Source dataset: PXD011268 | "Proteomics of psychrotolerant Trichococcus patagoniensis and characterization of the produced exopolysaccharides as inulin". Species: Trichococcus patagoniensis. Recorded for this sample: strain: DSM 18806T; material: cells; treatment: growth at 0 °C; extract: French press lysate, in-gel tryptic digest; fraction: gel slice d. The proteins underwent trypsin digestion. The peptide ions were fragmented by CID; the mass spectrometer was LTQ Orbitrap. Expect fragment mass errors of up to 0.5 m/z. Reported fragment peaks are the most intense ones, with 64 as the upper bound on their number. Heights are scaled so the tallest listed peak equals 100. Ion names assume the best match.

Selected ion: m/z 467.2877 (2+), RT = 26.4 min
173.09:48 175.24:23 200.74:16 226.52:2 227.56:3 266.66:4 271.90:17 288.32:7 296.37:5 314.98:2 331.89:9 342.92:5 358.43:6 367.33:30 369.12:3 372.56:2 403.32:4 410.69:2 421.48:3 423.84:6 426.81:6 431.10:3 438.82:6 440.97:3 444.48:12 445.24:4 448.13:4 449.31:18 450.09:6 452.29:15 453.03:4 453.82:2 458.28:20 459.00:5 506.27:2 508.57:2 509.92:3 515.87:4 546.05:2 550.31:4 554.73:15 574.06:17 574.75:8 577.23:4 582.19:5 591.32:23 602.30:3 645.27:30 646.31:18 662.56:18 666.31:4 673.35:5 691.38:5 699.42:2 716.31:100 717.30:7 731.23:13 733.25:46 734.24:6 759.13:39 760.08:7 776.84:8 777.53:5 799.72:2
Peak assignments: y1 +R (175.24), y3 +RL (444.48), y4 +F (591.32), y5 +A (662.56), y5++ (331.89), y6 +A (733.25), y6++ (367.33), b3 +SIA (271.90), b7 (759.13), a2 (173.09), precursor-H2O++ (458.28), y6 M+1 (734.24), b7 M+1 (760.08)
Sequences that fit:
1) SIAAFRLR (prob. 0.99)
Molecular formula: C42H72N14O10; Mass error: +5.6 ppm; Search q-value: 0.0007; Taxon: Trichococcus patagoniensis; Order taken from the database: S1-I2, R6-L7